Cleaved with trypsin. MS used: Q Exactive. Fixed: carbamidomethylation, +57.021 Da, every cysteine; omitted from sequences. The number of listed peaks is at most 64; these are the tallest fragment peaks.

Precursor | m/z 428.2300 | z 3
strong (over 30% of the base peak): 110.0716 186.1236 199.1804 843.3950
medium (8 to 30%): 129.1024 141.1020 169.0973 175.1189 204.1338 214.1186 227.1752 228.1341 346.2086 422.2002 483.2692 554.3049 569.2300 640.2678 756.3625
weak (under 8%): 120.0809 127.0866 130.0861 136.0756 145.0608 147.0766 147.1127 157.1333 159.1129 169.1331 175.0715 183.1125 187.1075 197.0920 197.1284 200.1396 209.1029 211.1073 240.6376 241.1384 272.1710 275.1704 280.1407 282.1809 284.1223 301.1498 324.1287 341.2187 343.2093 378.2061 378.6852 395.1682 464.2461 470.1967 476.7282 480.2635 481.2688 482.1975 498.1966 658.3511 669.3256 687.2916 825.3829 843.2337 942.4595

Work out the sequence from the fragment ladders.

The precursor m/z of 428.2300 at charge 3+ translates to a neutral mass of 1281.668 Da.

Starting from water plus a proton (19.018), the y series reads from the C-terminus:
y1 147.1127: +128.0949 = K
y2 204.1338: +57.0211 = G
y3 275.1704: +71.0366 = A
y4 346.2086: +71.0382 = A
y5 483.2692: +137.0606 = H
y6 554.3049: +71.0357 = A
y7 669.3256: +115.0207 = D
y8 756.3625: +87.0369 = S
y9 843.3950: +87.0325 = S
y10 942.4595: +99.0645 = V
Step from the final y ion to the whole peptide (MH+): 340.22 = a gap, not read here

From a start of one proton (1.007), the b ions read from the N-terminal end:
b2 227.1752: +226.1679 = tentatively L/I + L/I
b3 341.2187: +114.0435 = N

Combined: {226.1679}NVSSDAHAAGK. These steps give only the mass of each gap.

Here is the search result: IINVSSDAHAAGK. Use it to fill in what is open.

II weighs 226.168, for the gap of 226.1679.
Its calculated mass is 1281.668 Da, and the precursor gives 1281.668.

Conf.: very high
Marked peaks: 110.07 [Imm-H], 129.10 [y1-H2O], 130.09 [y1-NH3], 147.08 [internal SS-CO], 147.11 [y1], 175.07 [internal SS], 186.12 [y2-H2O], 187.11 [y2-NH3], 199.18 [a2], 200.14 [internal IN-CO], 204.13 [y2], 209.10 [internal AH], 214.12 [internal NV], 227.18 [b2], 228.13 [internal IN], 275.17 [y3], 280.14 [internal AHA], 301.15 [internal NVS], 324.13 [internal DAH], 341.22 [b3], 346.21 [y4], 378.69 [y8^2+], 395.17 [internal DAHA], 422.20 [y9^2+], 483.27 [y5], 554.30 [y6], 669.33 [y7], 756.36 [y8], 825.38 [y9-H2O], 843.40 [y9], 942.46 [y10]